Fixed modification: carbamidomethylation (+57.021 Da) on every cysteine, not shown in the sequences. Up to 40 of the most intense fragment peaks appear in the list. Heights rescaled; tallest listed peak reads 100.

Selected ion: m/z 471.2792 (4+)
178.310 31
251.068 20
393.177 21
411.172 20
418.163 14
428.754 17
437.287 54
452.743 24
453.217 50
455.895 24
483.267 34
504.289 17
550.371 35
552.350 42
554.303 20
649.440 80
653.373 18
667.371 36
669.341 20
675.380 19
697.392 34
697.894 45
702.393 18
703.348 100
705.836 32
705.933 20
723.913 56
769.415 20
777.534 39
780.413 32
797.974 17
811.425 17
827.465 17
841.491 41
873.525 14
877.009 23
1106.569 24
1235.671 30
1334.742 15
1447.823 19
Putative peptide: KPPPLVKQPTLHGSPSAK, probability 99%
Mods: none | Neutral mass: 1881.088 Da | Order not shown by the fragments: K1-P4, Q8-T10, L11-G13, S14-P15
Peak assignments:
y13^2+ 675.38
z8 780.41
z11 1106.57
z13^2+ 667.37
z14^2+ 723.91
c4 437.29
c5 550.37
c6 649.44
c7 777.53
c10^2+ 552.35
c13^2+ 705.93
c15^2+ 797.97
c16^2+ 841.49
c17^2+ 877.01
z12+1 1235.67
z13+1 1334.74
z14+1 1447.82

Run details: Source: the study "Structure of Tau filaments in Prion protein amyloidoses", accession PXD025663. Taxonomy: Homo sapiens. The proteins had been digested by trypsin. Measured on Orbitrap Fusion Lumos (EThcD).